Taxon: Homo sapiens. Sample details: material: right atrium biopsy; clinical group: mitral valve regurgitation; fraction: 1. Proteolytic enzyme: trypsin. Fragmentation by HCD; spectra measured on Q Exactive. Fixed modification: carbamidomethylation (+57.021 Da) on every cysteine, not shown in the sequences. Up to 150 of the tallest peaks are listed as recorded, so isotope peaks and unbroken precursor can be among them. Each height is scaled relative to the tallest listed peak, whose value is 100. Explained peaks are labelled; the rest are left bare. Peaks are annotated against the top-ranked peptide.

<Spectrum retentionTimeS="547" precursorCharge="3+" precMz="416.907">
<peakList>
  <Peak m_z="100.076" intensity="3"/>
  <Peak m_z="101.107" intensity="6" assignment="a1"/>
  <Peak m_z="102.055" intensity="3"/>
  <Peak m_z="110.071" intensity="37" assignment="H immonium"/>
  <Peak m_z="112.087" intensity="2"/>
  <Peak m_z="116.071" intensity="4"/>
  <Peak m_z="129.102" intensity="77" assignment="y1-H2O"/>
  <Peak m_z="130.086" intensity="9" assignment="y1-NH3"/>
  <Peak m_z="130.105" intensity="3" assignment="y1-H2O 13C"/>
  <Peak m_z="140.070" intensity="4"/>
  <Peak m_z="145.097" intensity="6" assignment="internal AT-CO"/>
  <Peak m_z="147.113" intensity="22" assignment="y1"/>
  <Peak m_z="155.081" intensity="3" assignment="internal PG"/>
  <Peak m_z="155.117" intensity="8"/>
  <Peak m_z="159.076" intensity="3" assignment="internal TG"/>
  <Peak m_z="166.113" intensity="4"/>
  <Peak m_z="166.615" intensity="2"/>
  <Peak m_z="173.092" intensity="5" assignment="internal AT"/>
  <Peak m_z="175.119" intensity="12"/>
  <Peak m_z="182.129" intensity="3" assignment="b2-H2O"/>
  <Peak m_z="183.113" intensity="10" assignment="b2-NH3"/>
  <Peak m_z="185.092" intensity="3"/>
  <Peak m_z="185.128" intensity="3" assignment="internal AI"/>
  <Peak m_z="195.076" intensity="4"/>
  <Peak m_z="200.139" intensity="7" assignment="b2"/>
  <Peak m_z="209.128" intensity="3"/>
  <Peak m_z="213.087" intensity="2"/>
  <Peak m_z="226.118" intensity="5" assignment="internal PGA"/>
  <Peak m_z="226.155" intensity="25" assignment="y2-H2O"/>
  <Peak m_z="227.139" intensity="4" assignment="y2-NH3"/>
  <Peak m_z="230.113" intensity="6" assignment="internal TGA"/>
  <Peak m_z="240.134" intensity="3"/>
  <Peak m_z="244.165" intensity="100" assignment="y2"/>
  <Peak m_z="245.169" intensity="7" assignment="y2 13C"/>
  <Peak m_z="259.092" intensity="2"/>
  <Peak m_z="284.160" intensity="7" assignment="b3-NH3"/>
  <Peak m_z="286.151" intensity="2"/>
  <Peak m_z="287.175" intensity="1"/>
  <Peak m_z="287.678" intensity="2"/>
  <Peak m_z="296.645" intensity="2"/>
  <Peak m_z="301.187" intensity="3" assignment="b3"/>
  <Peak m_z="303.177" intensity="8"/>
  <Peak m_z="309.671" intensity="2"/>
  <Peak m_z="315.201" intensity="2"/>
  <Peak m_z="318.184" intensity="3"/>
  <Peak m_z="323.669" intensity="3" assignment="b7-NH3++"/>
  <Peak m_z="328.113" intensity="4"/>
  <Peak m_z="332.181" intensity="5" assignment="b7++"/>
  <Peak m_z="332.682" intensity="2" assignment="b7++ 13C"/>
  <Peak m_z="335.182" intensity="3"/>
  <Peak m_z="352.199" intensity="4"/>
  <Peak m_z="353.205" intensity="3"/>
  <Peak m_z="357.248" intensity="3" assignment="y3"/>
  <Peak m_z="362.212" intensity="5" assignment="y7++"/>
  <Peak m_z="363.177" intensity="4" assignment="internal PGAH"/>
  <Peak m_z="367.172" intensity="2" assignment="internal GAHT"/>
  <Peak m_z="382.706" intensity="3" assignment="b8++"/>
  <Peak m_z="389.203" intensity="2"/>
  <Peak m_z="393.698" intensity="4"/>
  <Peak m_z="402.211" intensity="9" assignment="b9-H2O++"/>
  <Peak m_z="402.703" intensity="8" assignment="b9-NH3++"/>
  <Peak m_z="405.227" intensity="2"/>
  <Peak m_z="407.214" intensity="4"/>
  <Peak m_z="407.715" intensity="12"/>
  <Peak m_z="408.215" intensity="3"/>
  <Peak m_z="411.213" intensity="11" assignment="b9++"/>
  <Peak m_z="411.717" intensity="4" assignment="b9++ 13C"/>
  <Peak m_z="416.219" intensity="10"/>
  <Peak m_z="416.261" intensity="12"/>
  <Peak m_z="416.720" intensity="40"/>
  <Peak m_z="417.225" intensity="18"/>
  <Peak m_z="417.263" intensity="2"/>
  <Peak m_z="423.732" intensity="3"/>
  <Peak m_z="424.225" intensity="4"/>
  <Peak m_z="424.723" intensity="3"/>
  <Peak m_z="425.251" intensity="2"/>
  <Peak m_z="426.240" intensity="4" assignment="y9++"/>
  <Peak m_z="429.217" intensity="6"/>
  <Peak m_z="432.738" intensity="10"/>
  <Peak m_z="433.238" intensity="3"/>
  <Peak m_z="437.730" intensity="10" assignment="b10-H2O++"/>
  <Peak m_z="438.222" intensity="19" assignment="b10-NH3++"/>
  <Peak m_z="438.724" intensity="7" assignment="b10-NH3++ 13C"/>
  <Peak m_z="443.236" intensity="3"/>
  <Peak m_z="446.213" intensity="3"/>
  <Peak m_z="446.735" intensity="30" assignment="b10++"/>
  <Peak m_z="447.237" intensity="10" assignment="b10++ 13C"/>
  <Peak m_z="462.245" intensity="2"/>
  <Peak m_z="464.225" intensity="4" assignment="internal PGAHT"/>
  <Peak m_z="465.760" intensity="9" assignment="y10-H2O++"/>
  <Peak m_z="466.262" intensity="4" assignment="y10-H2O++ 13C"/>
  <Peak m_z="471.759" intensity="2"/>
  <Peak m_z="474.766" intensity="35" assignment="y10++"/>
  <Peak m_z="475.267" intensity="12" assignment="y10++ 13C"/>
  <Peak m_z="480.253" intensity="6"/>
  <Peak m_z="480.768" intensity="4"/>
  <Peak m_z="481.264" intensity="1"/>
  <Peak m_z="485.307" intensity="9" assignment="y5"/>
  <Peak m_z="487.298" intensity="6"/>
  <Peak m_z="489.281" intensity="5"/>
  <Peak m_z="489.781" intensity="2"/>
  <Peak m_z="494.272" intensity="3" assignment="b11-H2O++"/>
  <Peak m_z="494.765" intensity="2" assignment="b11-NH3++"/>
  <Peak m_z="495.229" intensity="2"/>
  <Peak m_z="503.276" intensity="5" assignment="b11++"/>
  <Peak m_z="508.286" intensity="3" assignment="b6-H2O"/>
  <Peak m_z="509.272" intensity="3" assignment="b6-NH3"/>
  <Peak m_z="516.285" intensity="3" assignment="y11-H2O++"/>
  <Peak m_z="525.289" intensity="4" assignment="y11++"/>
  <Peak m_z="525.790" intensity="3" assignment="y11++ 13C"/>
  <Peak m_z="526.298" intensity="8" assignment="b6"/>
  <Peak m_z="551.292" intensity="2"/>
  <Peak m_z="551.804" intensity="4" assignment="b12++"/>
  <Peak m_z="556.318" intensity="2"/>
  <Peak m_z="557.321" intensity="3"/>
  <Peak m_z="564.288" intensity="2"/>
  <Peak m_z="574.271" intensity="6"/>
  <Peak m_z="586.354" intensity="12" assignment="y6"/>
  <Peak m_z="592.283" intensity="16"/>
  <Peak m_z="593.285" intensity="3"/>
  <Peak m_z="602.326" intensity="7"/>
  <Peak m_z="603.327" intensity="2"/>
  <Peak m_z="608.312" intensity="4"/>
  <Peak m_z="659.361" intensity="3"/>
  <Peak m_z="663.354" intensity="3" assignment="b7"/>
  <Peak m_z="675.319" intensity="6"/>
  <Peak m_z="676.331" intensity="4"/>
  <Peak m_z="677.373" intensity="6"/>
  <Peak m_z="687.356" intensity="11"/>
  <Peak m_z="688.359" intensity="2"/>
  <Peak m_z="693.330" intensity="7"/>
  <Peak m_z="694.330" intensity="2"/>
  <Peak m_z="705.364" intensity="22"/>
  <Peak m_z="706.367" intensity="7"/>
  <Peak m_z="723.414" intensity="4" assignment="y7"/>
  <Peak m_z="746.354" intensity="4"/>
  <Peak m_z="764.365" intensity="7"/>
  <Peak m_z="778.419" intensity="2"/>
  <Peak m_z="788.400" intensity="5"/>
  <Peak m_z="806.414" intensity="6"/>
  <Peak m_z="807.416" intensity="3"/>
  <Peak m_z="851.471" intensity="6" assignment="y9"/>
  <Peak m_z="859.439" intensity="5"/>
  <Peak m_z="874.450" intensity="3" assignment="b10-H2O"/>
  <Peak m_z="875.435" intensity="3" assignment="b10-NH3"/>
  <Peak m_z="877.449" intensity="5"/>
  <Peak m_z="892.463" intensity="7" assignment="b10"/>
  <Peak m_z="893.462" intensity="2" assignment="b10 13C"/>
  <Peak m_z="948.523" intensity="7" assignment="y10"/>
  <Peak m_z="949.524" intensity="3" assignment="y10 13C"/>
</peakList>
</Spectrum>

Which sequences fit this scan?
KATPGAHTGAIPK
Probability: 99%

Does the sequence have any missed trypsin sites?
Cleavage was missed after K1, for a total of 1.

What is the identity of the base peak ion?
The signal at m/z 244.165 is annotated y2: the last 2 residues (PK), charge 1+.

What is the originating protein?
Armadillo repeat-containing X-linked protein 2 (ARMCX2, Q7L311), residues 258 to 270.

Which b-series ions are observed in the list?
b2, b3, b6, b7, b8, b9, b10, b11 and b12.